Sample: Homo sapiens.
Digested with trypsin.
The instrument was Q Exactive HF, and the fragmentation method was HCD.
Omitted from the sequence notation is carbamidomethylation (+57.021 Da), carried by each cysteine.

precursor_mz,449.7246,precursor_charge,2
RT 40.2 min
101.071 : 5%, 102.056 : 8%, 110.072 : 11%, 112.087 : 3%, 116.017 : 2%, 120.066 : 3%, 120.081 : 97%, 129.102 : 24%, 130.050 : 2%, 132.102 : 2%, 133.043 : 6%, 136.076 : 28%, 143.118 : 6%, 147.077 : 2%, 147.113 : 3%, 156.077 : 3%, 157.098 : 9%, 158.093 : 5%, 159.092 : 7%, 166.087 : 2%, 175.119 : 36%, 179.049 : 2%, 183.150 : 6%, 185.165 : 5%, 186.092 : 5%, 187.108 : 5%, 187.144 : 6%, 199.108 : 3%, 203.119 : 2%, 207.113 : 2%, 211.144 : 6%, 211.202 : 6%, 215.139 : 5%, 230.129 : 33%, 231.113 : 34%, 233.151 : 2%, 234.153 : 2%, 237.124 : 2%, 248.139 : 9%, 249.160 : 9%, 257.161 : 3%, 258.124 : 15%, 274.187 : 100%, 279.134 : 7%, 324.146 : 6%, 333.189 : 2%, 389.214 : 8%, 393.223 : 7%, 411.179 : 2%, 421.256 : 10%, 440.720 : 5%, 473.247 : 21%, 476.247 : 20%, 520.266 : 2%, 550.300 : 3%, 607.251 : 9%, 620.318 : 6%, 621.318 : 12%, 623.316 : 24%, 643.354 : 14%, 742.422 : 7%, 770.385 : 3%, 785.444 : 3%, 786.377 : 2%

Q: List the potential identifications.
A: {"QFFSDVR": "99%"}

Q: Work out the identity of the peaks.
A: [(101.07, "a1"), (112.09, "immonium R-NH3"), (120.08, "immonium F"), (158.09, "y1-NH3"), (175.12, "y1"), (248.14, "a2"), (257.16, "y2-NH3"), (258.12, "b2-H2O"), (274.19, "y2"), (389.21, "y3"), (440.72, "precursor-H2O^2+"), (476.25, "y4"), (607.25, "b5-H2O"), (623.32, "y5"), (770.39, "y6")]

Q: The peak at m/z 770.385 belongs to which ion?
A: mz=770.385; ion=y6; description=the last 6 residues (FFSDVR), charge 1+

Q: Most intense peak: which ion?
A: m/z 274.187 is y2: the last 2 residues (VR), charge 1+.